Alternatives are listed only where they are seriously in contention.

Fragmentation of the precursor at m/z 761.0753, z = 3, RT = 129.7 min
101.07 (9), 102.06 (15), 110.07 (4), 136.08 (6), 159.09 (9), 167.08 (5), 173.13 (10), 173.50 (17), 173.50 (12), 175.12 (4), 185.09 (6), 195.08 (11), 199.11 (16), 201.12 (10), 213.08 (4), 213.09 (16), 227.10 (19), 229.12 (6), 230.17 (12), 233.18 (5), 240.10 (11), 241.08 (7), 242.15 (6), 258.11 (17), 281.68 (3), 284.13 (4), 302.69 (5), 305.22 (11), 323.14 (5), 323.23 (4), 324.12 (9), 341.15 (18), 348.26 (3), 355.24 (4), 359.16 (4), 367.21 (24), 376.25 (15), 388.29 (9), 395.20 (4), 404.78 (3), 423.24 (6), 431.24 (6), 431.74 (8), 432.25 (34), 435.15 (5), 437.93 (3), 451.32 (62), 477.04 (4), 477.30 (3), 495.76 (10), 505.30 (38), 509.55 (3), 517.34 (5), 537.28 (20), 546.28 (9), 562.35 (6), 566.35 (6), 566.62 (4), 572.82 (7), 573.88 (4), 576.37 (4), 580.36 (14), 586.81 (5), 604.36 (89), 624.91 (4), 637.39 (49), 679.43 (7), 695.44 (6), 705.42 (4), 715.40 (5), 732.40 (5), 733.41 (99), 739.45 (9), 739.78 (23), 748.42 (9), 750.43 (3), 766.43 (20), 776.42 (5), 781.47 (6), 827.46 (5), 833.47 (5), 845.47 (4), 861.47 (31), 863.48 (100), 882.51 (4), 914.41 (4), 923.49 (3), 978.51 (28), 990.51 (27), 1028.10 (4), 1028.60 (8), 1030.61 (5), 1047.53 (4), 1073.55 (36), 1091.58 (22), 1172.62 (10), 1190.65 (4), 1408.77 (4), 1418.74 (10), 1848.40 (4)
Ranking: {"[+304.2071]-AEVEQETVLDPEGEK[+304.2071]": "99%"}
Mods: a TMTpro tag on the N-terminus and a TMTpro tag on K15; Theoretical neutral mass: 2280.1982 Da; Intensity explained: 68%; Source protein: Probable RNA-binding protein 19 (Rbm19, Q8R3C6); Residues: 677-691; Order not shown by the fragments: T7-L9
Fragment matches: 101.07 -> immonium Q; 102.06 -> immonium E; 173.13 -> int(TV-CO); 185.09 -> int(DP-CO); 199.11 -> int(PE-CO); 201.12 -> int(TV); 213.09 -> int(DP); 227.10 -> int(PE); 229.12 -> int(EV); 240.10 -> int(EQ-H2O); 258.11 -> int(EQ); 281.68 -> y2-H2O++; 284.13 -> int(PEG); 305.22 -> intact tag; 341.15 -> int(QET-H2O); 348.26 -> a1; 359.16 -> int(QET); 376.25 -> b1; 423.24 -> y5-H2O++; 432.25 -> y5++; 451.32 -> y1; 477.30 -> a2; 505.30 -> b2; 562.35 -> y2-H2O; 576.37 -> a3; 580.36 -> y2; 604.36 -> b3; 637.39 -> y3; 715.40 -> b4-H2O; 733.41 -> b4; 748.42 -> y4-H2O; 766.43 -> y4; 833.47 -> a5; 845.47 -> y5-H2O; 861.47 -> b5; 863.48 -> y5; 978.51 -> y6; 990.51 -> b6; 1073.55 -> b7-H2O; 1172.62 -> b8-H2O; 1418.74 -> b10

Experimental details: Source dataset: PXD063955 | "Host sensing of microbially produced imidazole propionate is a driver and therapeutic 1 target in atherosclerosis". organism=Mus musculus. Cleaved with trypsin. Spectra were acquired by HCD fragmentation; the instrument was Orbitrap Fusion.